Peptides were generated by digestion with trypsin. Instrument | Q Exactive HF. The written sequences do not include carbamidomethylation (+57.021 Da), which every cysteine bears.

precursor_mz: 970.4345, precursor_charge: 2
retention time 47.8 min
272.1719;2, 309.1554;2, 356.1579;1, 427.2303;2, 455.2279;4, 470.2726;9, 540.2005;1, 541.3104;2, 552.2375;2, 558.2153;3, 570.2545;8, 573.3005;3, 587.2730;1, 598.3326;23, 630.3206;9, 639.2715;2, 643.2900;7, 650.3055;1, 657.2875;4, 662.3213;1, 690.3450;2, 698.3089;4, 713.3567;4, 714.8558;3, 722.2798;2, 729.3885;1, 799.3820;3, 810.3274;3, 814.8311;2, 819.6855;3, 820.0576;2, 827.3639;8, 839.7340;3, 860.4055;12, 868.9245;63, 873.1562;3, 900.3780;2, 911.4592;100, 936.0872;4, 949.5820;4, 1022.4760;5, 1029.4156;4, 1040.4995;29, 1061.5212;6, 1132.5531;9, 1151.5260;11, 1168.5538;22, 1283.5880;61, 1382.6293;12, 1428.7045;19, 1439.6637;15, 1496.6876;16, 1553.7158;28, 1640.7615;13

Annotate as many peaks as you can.
272.1719: y2 +PR | 470.2726: y4 +PT | 541.3104: y5 +A | 598.3326: y6 +G | 713.3567: y7 +D | 911.4592: y9 +PT | 1040.4995: y10 +E | 1168.5538: y11 +Q | 1283.5880: y12 +D | 1439.6637: y14 +GV | 1496.6876: y15 +G | 1553.7158: y16 +G | 1640.7615: y17 +S | 558.2153: b7 | 657.2875: b8 +V | 900.3780: b10 +DQ | 1029.4156: b11 +E | 1022.4760: y10-H2O | 1151.5260: y11-NH3 | 860.4055: y18-H2O²⁺ | 540.2005: b7-H2O | 639.2715: b8-H2O | 356.1579: internal-PSGGG | 455.2279: internal-PSGGGV

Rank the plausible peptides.
SDPSGGGVDQEPTDGAPTPR
Match confidence: 0.99

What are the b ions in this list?
b7, b8, b10 and b11.

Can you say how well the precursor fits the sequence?
By calculation the m/z is 970.4350, which means an error of -0.6 ppm.

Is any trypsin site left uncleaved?
None present.